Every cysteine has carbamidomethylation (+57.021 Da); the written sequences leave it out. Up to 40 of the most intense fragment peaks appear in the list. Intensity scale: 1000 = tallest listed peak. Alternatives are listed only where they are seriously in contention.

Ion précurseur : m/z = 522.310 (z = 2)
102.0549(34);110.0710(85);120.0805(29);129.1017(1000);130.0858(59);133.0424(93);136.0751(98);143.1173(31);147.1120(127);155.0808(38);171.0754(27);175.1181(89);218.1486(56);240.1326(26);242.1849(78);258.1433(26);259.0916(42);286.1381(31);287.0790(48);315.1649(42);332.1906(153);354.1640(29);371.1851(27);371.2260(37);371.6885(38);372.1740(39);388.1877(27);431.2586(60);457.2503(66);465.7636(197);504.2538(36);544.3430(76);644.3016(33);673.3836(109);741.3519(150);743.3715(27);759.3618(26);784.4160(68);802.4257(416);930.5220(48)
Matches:
  LKEELVNAK - firm
PTMs: none | Elemental formula: C46H82N12O15 | Calculated mass: 1042.6023 Da | Protein match: Uncharacterized protein LOC116288607 (LOC116288607, A0A6P8HF99) | Observed mass: 1042.605 Da | Cleavage: one end was not made by the enzyme | Residues whose order the peaks leave open: none
Interpreted peaks:
| m/z | ion |
|---|---|
| 147.1120 | y1 |
| 218.1486 | y2 |
| 332.1906 | y3 |
| 431.2586 | y4 |
| 544.3430 | y5 |
| 673.3836 | y6 |
| 802.4257 | y7 |
| 930.5220 | y8 |
| 465.7636 | y8^2 |
| 242.1849 | b2 |
| 371.2260 | b3 |
| 129.1017 | y1-18 |
| 130.0858 | y1-17 |
| 315.1649 | y3-17 |
| 784.4160 | y7-18 |
| 457.2503 | y8-17^2 |
| 240.1326 | int KE-18 |
| 258.1433 | int KE |
| 259.0916 | int EE |
| 354.1640 | int EEL-18 |
| 372.1740 | int EEL |
| 102.0549 | imm(E) |

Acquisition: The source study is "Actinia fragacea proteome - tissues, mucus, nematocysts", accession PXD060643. Taxonomy: Actinia fragacea. Experimental condition: extract: SDT buffer protein extract, trypsin digest. Protease for the digest: trypsin. Which instrument? Q Exactive HF.